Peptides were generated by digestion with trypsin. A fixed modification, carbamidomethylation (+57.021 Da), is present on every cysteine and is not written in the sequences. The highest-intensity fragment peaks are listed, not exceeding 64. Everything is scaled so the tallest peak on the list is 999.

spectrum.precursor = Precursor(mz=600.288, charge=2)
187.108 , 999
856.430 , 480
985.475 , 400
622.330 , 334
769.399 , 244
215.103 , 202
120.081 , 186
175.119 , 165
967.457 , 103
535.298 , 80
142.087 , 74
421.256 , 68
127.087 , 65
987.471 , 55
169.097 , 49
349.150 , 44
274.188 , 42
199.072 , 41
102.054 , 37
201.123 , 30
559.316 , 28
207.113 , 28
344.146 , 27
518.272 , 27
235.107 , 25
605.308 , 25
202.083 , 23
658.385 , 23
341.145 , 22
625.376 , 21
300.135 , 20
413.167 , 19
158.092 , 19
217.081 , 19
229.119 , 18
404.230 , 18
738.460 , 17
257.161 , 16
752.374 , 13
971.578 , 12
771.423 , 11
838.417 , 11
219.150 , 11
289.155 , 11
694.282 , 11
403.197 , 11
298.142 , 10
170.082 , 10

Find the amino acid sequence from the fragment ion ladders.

With a charge of 2+, the precursor at m/z 600.288 amounts to 1198.561 Da as a neutral molecule.

y ions, from the C-terminus, starting at water plus a proton (19.018):
y1 175.119: +156.101 = R
y2 274.188: +99.069 = V
y3 421.256: +147.068 = F
y4 535.298: +114.042 = N
y5 622.330: +87.032 = S
y6 769.399: +147.069 = F
y7 856.430: +87.031 = S
y8 985.475: +129.045 = E
Mass difference, last y ion to MH+: 214.09 = a gap that could be D + V

b ladder from the N-terminus, baseline proton = 1.007:
b2 215.103: +214.096 = a gap that could be D + V
b3 344.146: +129.043 = E

Reading, N- to C-terminus: {214.096}ESFSNFVR (unresolved stretches are given as masses).

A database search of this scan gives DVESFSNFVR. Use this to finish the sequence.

214.096 Da is DV, whose residues add up to 214.095.
The peptide's calculated mass is 1198.562 Da.

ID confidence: 99%
Peak identities:
- 102.054: immonium E
- 120.081: immonium F
- 158.092: y(1)-NH3
- 175.119: y(1)
- 187.108: a(2)
- 199.072: int(ES-H2O)
- 201.123: int(VE-CO)
- 202.083: int(SN)
- 207.113: int(SF-CO)
- 215.103: b(2)
- 217.081: int(ES)
- 229.119: int(VE)
- 235.107: int(SF)
- 257.161: y(2)-NH3
- 274.188: y(2)
- 344.146: b(3)
- 349.150: int(FSN)
- 404.230: y(3)-NH3
- 413.167: b(4)-H2O
- 421.256: y(3)
- 518.272: y(4)-NH3
- 535.298: y(4)
- 605.308: y(5)-NH3
- 622.330: y(5)
- 752.374: y(6)-NH3
- 769.399: y(6)
- 838.417: y(7)-H2O
- 856.430: y(7)
- 967.457: y(8)-H2O
- 985.475: y(8)